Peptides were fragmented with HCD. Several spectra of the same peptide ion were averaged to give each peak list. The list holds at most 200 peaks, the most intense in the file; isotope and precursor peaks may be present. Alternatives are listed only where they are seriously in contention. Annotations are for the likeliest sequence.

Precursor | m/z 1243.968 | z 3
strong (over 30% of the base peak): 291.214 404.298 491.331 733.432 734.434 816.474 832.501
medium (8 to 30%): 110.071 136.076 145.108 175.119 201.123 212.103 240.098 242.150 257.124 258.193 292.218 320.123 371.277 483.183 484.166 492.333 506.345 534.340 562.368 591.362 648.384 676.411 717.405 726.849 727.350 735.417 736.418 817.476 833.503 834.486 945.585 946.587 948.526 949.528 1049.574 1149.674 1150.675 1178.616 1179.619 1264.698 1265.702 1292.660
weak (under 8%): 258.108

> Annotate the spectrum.
291.214 is y1 +K[iTRAQ4plex], 404.298 is y2 +L, 491.331 is y3 +S, 562.368 is y4 +A, 676.411 is y5 +N, 733.432 is y6 +G, 832.501 is y7 +V, 945.585 is y8 +L, 1149.674 is y10 +GF, 1264.698 is y11 +D, 258.193 is b1 +[iTRAQ4plex]-I, 371.277 is b2 +L, 534.340 is b3 +Y, 591.362 is b4 +G, 648.384 is b5 +G, 735.417 is b6 +S, 834.486 is b7 +V, 948.526 is b8 +N, 1049.574 is b9 +T, 1178.616 is b10 +E, 1292.660 is b11 +N, 717.405 is b6-H2O, 816.474 is b7-H2O, 506.345 is a3, 201.123 is int SL, 240.098 is int QE-H2O, 242.150 is int IQ, 257.124 is int QQ, 258.108 is int QE, 320.123 is int DGF, 136.076 is immonium Y, 145.108 is cleaved tag, 292.218 is y1 M+1, 492.333 is y3 M+1, 734.434 is y6 M+1, 736.418 is b6 M+1, 817.476 is b7-H2O M+1, 833.503 is y7 M+1, 946.587 is y8 M+1, 949.528 is b8 M+1, 1150.675 is y10 M+1, 1179.619 is b10 M+1, 1265.702 is y11 M+1

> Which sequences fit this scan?
[iTRAQ4plex]-ILYGGSVNTENC[Carbamidomethyl]SSLIQQEDIDGFLVGNASLK[iTRAQ4plex]
Estimated confidence: 0.99

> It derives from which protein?
Triosephosphate isomerase (TPI, Q7KQM0), residues 206 to 237.

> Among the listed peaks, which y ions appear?
y1, y2, y3, y4, y5, y6, y7, y8, y10 and y11.

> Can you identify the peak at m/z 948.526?
The ion b8 accounts for m/z 948.526: the first 8 residues (ILYGGSVN), charge 1+.